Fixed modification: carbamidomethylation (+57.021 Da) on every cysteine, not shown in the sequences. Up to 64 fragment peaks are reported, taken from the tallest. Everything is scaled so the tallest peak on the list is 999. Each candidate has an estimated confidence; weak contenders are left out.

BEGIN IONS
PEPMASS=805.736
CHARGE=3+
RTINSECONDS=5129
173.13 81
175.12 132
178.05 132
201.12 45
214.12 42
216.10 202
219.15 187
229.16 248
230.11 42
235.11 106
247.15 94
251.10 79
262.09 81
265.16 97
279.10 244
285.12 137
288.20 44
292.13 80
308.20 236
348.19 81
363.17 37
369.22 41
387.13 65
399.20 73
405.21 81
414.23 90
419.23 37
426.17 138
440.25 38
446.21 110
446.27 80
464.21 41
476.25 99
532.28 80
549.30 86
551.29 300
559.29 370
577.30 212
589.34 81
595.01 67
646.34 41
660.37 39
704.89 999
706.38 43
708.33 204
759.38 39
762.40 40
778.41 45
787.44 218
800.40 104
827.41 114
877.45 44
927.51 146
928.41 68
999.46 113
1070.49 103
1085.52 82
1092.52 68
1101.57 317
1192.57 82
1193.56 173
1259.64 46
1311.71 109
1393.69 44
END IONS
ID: FVDGLMVHAGEPTTHYVDTAVR
Posterior probability: 90%
Modifications: none | Molecular formula: C107H163N29O33S | Theoretical neutral mass: 2414.1689 Da | Share of listed intensity explained: 10% | Protein: 40S ribosomal protein S3 (NEMVEDRAFT_v1g158071, A7RFX1) | Location: 152-173 | Residues whose order the peaks leave open: F1-V2, D3-L5, M6-V7, H8-E11, P12-Y16, V17-D18, T19-V21
Peak annotations:
y1	175.12
a2	219.15
b2	247.15
y4	446.27
b5	532.28
y6	660.37
y15^2	827.41
y11	1259.64

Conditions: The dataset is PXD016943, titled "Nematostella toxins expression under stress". Organism: Nematostella vectensis. Sample conditions: material: whole polyps (3 females pooled); strain: North Carolina population; treatment: control (20 °C, normal conditions). The peptides come from proteins digested with trypsin. The fragmentation method was HCD, and the measurements were made on Q Exactive.